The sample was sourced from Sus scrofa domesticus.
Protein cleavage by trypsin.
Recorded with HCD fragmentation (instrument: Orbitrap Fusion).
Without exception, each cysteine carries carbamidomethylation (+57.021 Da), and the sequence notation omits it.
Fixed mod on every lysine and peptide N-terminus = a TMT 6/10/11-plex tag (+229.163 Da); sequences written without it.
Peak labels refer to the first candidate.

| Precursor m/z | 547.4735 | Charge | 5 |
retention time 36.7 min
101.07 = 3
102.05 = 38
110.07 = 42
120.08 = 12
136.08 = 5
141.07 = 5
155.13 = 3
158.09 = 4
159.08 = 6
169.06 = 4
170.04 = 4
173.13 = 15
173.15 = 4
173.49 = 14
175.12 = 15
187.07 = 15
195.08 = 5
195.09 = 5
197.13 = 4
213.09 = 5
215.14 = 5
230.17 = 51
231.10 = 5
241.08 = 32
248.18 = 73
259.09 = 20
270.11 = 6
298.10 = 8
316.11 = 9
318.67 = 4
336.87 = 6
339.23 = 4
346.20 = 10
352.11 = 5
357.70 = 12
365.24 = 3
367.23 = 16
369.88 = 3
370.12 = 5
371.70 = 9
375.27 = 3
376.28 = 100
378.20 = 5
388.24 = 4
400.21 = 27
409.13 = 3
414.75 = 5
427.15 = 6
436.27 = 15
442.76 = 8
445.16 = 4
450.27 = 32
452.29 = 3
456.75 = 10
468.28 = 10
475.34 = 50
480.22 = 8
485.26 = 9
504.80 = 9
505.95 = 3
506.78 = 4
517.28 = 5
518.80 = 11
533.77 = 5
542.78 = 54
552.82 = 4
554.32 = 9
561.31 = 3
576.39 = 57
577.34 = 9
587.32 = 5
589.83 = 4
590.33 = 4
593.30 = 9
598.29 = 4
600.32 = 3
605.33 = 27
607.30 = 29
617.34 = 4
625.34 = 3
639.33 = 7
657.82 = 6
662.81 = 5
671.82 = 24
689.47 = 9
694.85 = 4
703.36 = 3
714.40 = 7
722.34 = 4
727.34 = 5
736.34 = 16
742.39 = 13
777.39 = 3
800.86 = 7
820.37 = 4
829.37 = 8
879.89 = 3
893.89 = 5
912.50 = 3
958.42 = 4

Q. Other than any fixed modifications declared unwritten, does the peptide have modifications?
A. No.

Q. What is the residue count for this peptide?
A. It has 20 residues.

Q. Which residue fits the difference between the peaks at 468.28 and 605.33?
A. The spacing comes out at 137.05. That corresponds to histidine (H), residue mass 137.06.

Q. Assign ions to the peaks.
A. 376.28 = y1, 475.34 = y2, 576.39 = y3, 689.47 = y4, 367.23 = b1, 468.28 = b2, 605.33 = b3, 742.39 = b4, 371.70 = b4^2, 400.21 = b5^2, 912.50 = b6, 456.75 = b6^2, 485.26 = b7^2, 542.78 = b8^2, 607.30 = b9^2, 671.82 = b10^2, 736.34 = b11^2, 800.86 = b12^2, 829.37 = b13^2, 893.89 = b14^2, 958.42 = b15^2, 450.27 = b2-H2O, 587.32 = b3-H2O, 533.77 = b8-H2O^2, 598.29 = b9-H2O^2, 662.81 = b10-H2O^2, 727.34 = b11-H2O^2, 820.37 = b13-H2O^2, 339.23 = a1, 577.34 = a3, 714.40 = a4, 159.08 = int(EG-CO), 169.06 = int(EG-H2O), 187.07 = int(EG), 195.09 = int(HG), 197.13 = int(IT-H2O), 215.14 = int(IT), 231.10 = int(EE-CO), 241.08 = int(EE-H2O), 259.09 = int(EE), 298.10 = int(EEG-H2O), 316.11 = int(EEG), 445.16 = int(EEEG), 102.05 = imm. E, 110.07 = imm. H, 230.17 = intact tag

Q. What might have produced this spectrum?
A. HTHHGLGDEEEEGEEEITVK
Estimated probability: 99%

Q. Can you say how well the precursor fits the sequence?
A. The computed m/z is 547.4732; the error is therefore +0.6 ppm.

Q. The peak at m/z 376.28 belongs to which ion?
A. m/z 376.28 is identified as y1, representing the last residue (K), charge 1+.

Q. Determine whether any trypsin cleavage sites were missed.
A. No missed cleavages.